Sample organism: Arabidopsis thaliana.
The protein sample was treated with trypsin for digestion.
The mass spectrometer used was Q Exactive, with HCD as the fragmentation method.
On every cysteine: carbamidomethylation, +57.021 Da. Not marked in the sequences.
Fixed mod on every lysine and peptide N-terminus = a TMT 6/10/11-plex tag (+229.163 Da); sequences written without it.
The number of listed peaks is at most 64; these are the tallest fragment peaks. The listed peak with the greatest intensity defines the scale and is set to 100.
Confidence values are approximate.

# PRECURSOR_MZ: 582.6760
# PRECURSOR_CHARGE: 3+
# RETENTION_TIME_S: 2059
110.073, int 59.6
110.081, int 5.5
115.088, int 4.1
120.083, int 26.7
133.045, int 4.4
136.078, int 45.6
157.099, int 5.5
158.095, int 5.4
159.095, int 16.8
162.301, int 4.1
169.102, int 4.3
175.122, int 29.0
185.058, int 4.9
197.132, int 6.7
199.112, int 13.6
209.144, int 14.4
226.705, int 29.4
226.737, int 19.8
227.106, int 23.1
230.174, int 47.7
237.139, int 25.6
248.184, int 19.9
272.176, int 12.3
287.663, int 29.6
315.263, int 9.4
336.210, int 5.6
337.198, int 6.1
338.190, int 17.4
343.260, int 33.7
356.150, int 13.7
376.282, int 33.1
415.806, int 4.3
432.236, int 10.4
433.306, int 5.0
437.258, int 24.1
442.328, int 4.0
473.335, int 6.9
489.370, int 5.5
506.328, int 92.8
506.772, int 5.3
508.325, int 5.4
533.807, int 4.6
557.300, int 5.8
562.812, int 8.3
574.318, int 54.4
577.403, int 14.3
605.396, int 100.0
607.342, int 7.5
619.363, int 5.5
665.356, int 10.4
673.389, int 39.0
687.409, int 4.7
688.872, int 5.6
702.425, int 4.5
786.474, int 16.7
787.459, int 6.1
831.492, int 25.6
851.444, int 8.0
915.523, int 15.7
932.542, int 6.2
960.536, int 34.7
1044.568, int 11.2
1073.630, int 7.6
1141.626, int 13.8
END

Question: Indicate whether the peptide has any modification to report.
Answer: The answer is no.

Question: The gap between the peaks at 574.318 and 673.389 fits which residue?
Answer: The gap amounts to 99.071; the matching residue is valine (V) at residue mass 99.068.

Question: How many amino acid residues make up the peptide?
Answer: A total of 12 residues.

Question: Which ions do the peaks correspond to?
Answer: 110.07 = imm(H) | 136.08 = imm(Y) | 158.10 = y1-NH3 | 175.12 = y1 | 197.13 = VP internal | 199.11 = PE-CO internal | 209.14 = VH-CO internal | 227.11 = PE internal | 230.17 = tag ion | 237.14 = VH internal | 287.66 = y4²⁺ | 315.26 = a1 | 336.21 = VHV internal | 337.20 = y5²⁺ | 338.19 = y2 | 343.26 = b1 | 356.15 = PEE internal | 437.26 = y3 | 506.33 = b2 | 557.30 = y4-NH3 | 574.32 = y4 | 577.40 = a3 | 605.40 = b3 | 673.39 = y5 | 786.47 = y6 | 831.49 = b5 | 915.52 = y7 | 932.54 = a6 | 960.54 = b6 | 1044.57 = y8 | 1073.63 = b7 | 1141.63 = y9

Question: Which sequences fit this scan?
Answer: LYVPEELVHVYR (high, 99%)

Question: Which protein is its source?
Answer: Pyridoxal kinase (PK, Q8W1X2), residues 133 to 144 (not unique: other genes encoding it, 1).

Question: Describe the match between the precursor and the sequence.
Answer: The deviation from the calculated m/z of 582.6644 is +19.8 ppm.

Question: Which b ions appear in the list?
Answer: b1, b2, b3, b5, b6 and b7.